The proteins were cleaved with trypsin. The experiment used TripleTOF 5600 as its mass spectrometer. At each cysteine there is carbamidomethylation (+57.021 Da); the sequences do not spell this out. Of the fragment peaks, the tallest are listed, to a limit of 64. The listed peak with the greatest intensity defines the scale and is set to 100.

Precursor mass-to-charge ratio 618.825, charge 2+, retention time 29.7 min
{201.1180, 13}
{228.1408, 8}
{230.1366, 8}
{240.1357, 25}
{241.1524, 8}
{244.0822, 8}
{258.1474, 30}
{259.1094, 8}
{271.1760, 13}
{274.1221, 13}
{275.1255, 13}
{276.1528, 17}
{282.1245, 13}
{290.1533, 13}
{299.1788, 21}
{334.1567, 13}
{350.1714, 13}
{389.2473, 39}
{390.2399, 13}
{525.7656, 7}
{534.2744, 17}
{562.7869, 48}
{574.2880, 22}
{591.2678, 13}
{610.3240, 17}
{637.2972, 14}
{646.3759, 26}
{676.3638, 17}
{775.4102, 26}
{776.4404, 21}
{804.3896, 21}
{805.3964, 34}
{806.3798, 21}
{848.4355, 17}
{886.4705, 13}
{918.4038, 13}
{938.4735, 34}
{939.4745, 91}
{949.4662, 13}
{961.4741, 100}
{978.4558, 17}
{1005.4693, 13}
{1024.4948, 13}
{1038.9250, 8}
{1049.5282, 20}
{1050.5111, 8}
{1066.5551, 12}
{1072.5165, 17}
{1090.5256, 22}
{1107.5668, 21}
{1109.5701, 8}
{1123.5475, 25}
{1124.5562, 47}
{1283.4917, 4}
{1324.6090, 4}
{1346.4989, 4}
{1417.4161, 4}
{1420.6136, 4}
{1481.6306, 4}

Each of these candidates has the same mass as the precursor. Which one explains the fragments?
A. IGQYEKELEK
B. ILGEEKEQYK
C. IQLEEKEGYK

IGQYEKELEK, listed as A. The counts of b and y ions that match are 7 for A, 2 for B and 2 for C.

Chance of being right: 0.99
Fragment ions: y2-H2O = 258.1474 | a3 = 271.1760 | y2 = 276.1528 | b5 = 591.2678 | y5 = 646.3759 | y6 = 775.4102 | y7 = 938.4735 | b8 = 961.4741 | b9-H2O = 1072.5165 | b9 = 1090.5256 | y9 = 1123.5475